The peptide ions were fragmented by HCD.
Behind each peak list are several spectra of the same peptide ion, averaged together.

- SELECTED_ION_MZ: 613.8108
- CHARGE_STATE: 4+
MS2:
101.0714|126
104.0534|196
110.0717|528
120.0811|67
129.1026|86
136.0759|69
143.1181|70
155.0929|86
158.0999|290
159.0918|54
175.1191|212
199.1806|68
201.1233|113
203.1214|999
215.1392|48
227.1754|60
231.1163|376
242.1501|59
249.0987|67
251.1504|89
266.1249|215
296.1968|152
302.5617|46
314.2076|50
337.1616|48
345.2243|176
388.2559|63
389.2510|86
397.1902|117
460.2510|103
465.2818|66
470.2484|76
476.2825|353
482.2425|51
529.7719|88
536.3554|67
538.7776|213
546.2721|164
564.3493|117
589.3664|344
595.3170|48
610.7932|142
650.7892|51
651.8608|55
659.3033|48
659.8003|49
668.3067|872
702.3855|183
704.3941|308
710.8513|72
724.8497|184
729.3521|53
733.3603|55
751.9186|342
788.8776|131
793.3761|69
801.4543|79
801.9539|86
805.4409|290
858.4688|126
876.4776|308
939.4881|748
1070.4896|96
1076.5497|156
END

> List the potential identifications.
{"HQAYGVHLGQEDLQATDLSTIR": "99%"}

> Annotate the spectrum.
175.1191,y_1
389.2510,y_3
476.2825,y_4
589.3664,y_5
704.3941,y_6
805.4409,y_7
876.4776,y_8
529.7719,y_19(4+)
266.1249,b_2
337.1616,b_3
793.3761,b_7
397.1902,b_7(2+)
482.2425,b_9(2+)
546.2721,b_10(2+)
610.7932,b_11(2+)
668.3067,b_12(2+)
724.8497,b_13(2+)
788.8776,b_14(2+)
858.4688,y_8-18
939.4881,y_17-18(2+)
249.0987,b_2-17
659.3033,b_12-18(2+)
659.8003,b_12-17(2+)
201.1233,internal LS
215.1392,internal TI
242.1501,internal LQ
251.1504,internal HL
101.0714,immonium Q
110.0717,immonium H
136.0759,immonium Y